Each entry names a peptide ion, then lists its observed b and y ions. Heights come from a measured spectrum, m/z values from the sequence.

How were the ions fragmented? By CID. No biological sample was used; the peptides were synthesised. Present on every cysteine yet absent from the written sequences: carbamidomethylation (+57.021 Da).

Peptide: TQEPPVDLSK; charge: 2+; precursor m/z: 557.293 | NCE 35
(230.114 | 39) [b2] (234.145 | 1) [y2] (281.166 | 1) [y5^2]
(329.692 | 1) [y6^2] (347.229 | 3) [y3] (359.156 | 44) [b3]
(378.219 | 1) [y7^2] (442.740 | 1) [y8^2] (456.209 | 1) [b4]
(462.256 | 4) [y4] (506.769 | 2) [y9^2] (553.262 | 1) [b5]
(561.324 | 1) [y5] (652.330 | 2) [b6] (658.377 | 3) [y6]
(755.430 | 100) [y7] (767.357 | 2) [b7] (880.441 | 2) [b8]
(884.472 | 77) [y8] (967.473 | 1) [b9] (1012.531 | 1) [y9]

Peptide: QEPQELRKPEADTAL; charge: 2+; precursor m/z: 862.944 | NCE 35
(258.108 | 1) [b2] (304.187 | 1) [y3] (355.161 | 7) [b3]
(419.214 | 1) [y4] (483.220 | 1) [b4] (490.251 | 2) [y5]
(505.275 | 1) [b8^2] (557.317 | 1) [y10^2] (612.262 | 1) [b5]
(618.323 | 1) [b10^2] (619.293 | 1) [y6] (621.838 | 1) [y11^2]
(653.841 | 3) [b11^2] (711.355 | 17) [b12^2] (716.346 | 15) [y7]
(725.346 | 9) [b6] (734.394 | 100) [y13^2] (761.878 | 3) [b13^2]
(797.397 | 12) [b14^2] (844.441 | 18) [y8] (881.448 | 4) [b7]
(1000.542 | 6) [y9] (1009.543 | 12) [b8] (1106.595 | 1) [b9]
(1113.626 | 8) [y10] (1235.638 | 2) [b10] (1242.669 | 3) [y11]
(1306.675 | 1) [b11] (1370.727 | 1) [y12] (1421.702 | 1) [b12]
(1467.780 | 9) [y13] (1593.787 | 1) [b14] (1596.823 | 1) [y14]

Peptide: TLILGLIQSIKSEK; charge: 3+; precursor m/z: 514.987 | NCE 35
(182.097 | 1) [y3^2] (215.139 | 40) [b2] (246.145 | 1) [y4^2]
(276.155 | 2) [y2] (302.687 | 1) [y5^2] (328.223 | 21) [b3]
(346.203 | 2) [y6^2] (363.187 | 2) [y3] (410.232 | 2) [y7^2]
(441.307 | 15) [b4] (466.774 | 5) [y8^2] (491.282 | 36) [y4]
(498.329 | 11) [b5] (551.827 | 77) [y10^2] (590.887 | 1) [b11^2]
(604.366 | 1) [y5] (608.369 | 100) [y11^2] (611.413 | 2) [b6]
(634.403 | 5) [b12^2] (691.398 | 2) [y6] (721.453 | 7) [y13^2]
(724.497 | 1) [b7] (819.457 | 1) [y7] (852.555 | 1) [b8]
(932.541 | 1) [y8] (939.587 | 1) [b9] (1052.671 | 1) [b10]
(1102.647 | 1) [y10] (1180.766 | 1) [b11]

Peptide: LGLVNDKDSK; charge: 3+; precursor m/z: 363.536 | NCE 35
(117.576 | 1) [y2^2] (147.113 | 1) [y1] (171.113 | 5) [b2]
(175.090 | 1) [y3^2] (234.145 | 24) [y2] (239.137 | 1) [y4^2]
(284.197 | 2) [b3] (296.650 | 1) [y5^2] (349.172 | 1) [y3]
(353.672 | 1) [y6^2] (370.719 | 1) [b7^2] (383.265 | 1) [b4]
(403.206 | 9) [y7^2] (428.232 | 39) [b8^2] (459.748 | 26) [y8^2]
(471.748 | 1) [b9^2] (477.267 | 1) [y4] (488.259 | 100) [y9^2]
(497.308 | 1) [b5] (592.294 | 1) [y5] (612.335 | 1) [b6]
(706.337 | 1) [y6] (740.430 | 1) [b7] (805.405 | 1) [y7]
(855.457 | 1) [b8]

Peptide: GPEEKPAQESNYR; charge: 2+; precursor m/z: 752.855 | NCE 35
(284.124 | 3) [b3] (338.182 | 1) [y2] (355.179 | 1) [b7^2]
(413.167 | 10) [b4] (419.209 | 1) [b8^2] (452.225 | 1) [y3]
(482.728 | 2) [y8^2] (527.246 | 1) [b10^2] (539.257 | 8) [y4]
(541.262 | 7) [b5] (546.775 | 8) [y9^2] (611.297 | 11) [y10^2]
(638.314 | 2) [b6] (665.799 | 1) [b12^2] (668.300 | 5) [y5]
(675.818 | 3) [y11^2] (709.352 | 2) [b7] (724.344 | 2) [y12^2]
(796.358 | 3) [y6] (837.410 | 1) [b8] (867.396 | 4) [y7]
(964.448 | 100) [y8] (966.453 | 6) [b9] (1053.485 | 1) [b10]
(1092.543 | 9) [y9] (1167.528 | 1) [b11] (1221.586 | 3) [y10]
(1330.591 | 1) [b12] (1350.628 | 1) [y11]

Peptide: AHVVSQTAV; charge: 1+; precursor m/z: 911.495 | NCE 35
(290.171 | 2) [y3] (308.172 | 13) [b3] (407.240 | 16) [b4]
(418.230 | 1) [y4] (494.272 | 7) [b5] (505.262 | 4) [y5]
(604.330 | 16) [y6] (622.331 | 27) [b6] (703.398 | 4) [y7]
(723.378 | 46) [b7] (794.416 | 100) [b8] (840.457 | 1) [y8]

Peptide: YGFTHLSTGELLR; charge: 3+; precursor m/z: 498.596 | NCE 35
(175.119 | 3) [y1] (201.147 | 1) [y3^2] (221.092 | 16) [b2]
(265.668 | 1) [y4^2] (288.203 | 9) [y2] (294.179 | 2) [y5^2]
(303.637 | 2) [b5^2] (344.703 | 8) [y6^2] (360.179 | 5) [b6^2]
(368.160 | 4) [b3] (388.219 | 2) [y7^2] (401.287 | 18) [y3]
(403.695 | 8) [b7^2] (444.761 | 2) [y8^2] (454.219 | 3) [b8^2]
(469.208 | 3) [b4] (482.730 | 3) [b9^2] (513.291 | 13) [y9^2]
(530.330 | 12) [y4] (547.251 | 9) [b10^2] (563.814 | 19) [y10^2]
(587.351 | 29) [y5] (603.793 | 3) [b11^2] (606.267 | 13) [b5]
(637.349 | 100) [y11^2] (660.335 | 1) [b12^2] (665.859 | 85) [y12^2]
(688.399 | 19) [y6] (719.351 | 6) [b6] (775.431 | 18) [y7]
(806.383 | 5) [b7] (888.515 | 4) [y8] (907.431 | 2) [b8]
(964.452 | 1) [b9] (1025.574 | 1) [y9] (1093.495 | 1) [b10]
(1126.621 | 1) [y10] (1206.579 | 1) [b11]

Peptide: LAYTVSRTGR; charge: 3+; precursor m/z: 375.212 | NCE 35
(175.119 | 1) [y1] (185.128 | 9) [b2] (232.140 | 1) [y2]
(245.148 | 1) [y4^2] (288.664 | 1) [y5^2] (333.188 | 1) [y3]
(338.198 | 2) [y6^2] (348.192 | 1) [b3] (388.722 | 7) [y7^2]
(396.224 | 1) [b7^2] (449.239 | 1) [b4] (470.254 | 100) [y8^2]
(489.289 | 1) [y4] (505.773 | 21) [y9^2] (548.308 | 1) [b5]
(576.321 | 1) [y5] (635.340 | 1) [b6]

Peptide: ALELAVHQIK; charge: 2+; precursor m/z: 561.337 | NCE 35
(185.128 | 23) [b2] (260.197 | 8) [y2] (314.171 | 35) [b3]
(348.214 | 3) [y6^2] (388.255 | 26) [y3] (404.756 | 15) [y7^2]
(427.255 | 18) [b4] (431.743 | 2) [b8^2] (469.277 | 58) [y8^2]
(488.285 | 1) [b9^2] (498.292 | 30) [b5] (525.314 | 96) [y4]
(597.361 | 20) [b6] (624.383 | 80) [y5] (695.420 | 100) [y6]
(734.420 | 31) [b7] (808.504 | 70) [y7] (862.478 | 20) [b8]
(937.547 | 47) [y8] (975.562 | 43) [b9] (1050.631 | 1) [y9]

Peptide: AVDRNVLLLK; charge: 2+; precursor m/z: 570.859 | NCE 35
(171.113 | 1) [b2] (260.197 | 21) [y2] (278.646 | 1) [b5^2]
(286.140 | 1) [b3] (328.180 | 2) [b6^2] (350.242 | 1) [y6^2]
(373.281 | 12) [y3] (384.722 | 5) [b7^2] (428.292 | 26) [y7^2]
(441.264 | 4) [b8^2] (442.241 | 3) [b4] (485.806 | 3) [y8^2]
(486.365 | 8) [y4] (497.806 | 1) [b9^2] (535.340 | 1) [y9^2]
(556.284 | 3) [b5] (585.433 | 1) [y5] (655.352 | 13) [b6]
(699.476 | 3) [y6] (768.436 | 45) [b7] (855.577 | 1) [y7]
(881.520 | 100) [b8] (970.604 | 3) [y8] (994.604 | 66) [b9]
(1069.673 | 1) [y9]

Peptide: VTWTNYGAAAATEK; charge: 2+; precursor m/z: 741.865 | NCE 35
(201.123 | 1) [b2] (276.155 | 2) [y2] (331.179 | 1) [y7^2]
(377.203 | 14) [y3] (387.203 | 2) [b3] (441.222 | 1) [y9^2]
(448.240 | 19) [y4] (488.250 | 7) [b4] (498.243 | 1) [y10^2]
(519.277 | 20) [y5] (590.314 | 23) [y6] (602.293 | 9) [b5]
(641.807 | 100) [y12^2] (661.352 | 13) [y7] (692.331 | 10) [y13^2]
(718.373 | 72) [y8] (765.357 | 13) [b6] (822.378 | 2) [b7]
(881.436 | 44) [y9] (893.415 | 7) [b8] (964.452 | 5) [b9]
(995.479 | 42) [y10] (1035.489 | 9) [b10] (1096.527 | 37) [y11]
(1106.526 | 7) [b11] (1207.574 | 3) [b12] (1282.606 | 14) [y12]
(1336.617 | 2) [b13] (1383.654 | 1) [y13]

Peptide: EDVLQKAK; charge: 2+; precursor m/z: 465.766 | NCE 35
(147.113 | 1) [y1] (218.150 | 1) [y2] (237.655 | 1) [y4^2]
(245.077 | 1) [b2] (294.197 | 1) [y5^2] (343.732 | 6) [y6^2]
(344.145 | 6) [b3] (346.245 | 2) [y3] (357.195 | 1) [b6^2]
(392.714 | 1) [b7^2] (401.245 | 2) [y7^2] (457.229 | 100) [b4]
(474.303 | 3) [y4] (585.288 | 1) [b5] (587.388 | 5) [y5]
(686.456 | 3) [y6] (713.383 | 1) [b6] (784.420 | 2) [b7]
(801.483 | 1) [y7]